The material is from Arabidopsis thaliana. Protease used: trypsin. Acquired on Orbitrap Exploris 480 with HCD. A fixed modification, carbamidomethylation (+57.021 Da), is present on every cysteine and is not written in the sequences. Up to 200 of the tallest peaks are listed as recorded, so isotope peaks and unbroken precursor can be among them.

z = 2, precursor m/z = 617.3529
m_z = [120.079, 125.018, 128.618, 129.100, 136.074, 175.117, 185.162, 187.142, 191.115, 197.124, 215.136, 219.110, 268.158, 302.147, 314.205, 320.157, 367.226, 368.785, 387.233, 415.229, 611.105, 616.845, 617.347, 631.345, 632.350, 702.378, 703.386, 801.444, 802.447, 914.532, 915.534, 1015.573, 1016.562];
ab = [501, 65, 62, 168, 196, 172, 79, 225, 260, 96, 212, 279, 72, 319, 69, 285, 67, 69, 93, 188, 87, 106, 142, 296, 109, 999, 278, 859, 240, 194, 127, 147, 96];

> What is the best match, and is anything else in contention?
1. FATLVATNVAAR - 0.99

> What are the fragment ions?
175.12 y1, 631.35 y6, 702.38 y7, 801.44 y8, 914.53 y9, 1015.57 y10, 219.11 b2, 320.16 b3, 302.15 b3-H2O, 415.23 b4-H2O, 191.12 a2, 617.35 precursor²⁺, 187.14 internal-TL-CO, 197.12 internal-TL-H2O, 215.14 internal-TL, 314.21 internal-TLV, 120.08 F immonium, 632.35 y6 isotope, 703.39 y7 isotope, 802.45 y8 isotope, 915.53 y9 isotope